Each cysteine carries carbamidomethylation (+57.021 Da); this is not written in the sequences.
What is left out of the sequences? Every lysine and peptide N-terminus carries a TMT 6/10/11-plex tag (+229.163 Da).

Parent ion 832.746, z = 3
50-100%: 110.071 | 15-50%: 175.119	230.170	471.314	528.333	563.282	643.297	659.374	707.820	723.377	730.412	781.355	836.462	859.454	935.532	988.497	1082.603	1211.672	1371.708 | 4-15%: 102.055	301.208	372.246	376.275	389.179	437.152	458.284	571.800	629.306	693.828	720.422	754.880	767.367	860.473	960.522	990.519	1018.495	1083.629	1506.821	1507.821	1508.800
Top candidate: AAVGMAEEHCEFVIGFISGSR (prob. 0.99)
PTMs: only the fixed ones | Monoisotopic mass: 2495.2140 Da | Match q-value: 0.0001 | Taxon: Rattus norvegicus | Observed mass: 2495.216 Da | Order not fixed by the main ion series: G15-S20
What each peak is:
ion	m/z
imm(E)	102.055
imm(H)	110.071
y1+	175.119
tag ion	230.170
b1+	301.208
b2+	372.246
y4-NH3+	389.179
int. CEF	437.152
b3+	471.314
b4+	528.333
b9++	563.282
b10++	643.297
b5+	659.374
b11++	707.820
y7+	723.377
b6+	730.412
b12++	781.355
y8+	836.462
b7+	859.454
y9+	935.532
b8+	988.497
y10+	1082.603

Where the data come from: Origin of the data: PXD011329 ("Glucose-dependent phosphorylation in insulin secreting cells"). The material is from Rattus norvegicus. Digestion enzyme: trypsin. Acquisition was done on LTQ Orbitrap Elite.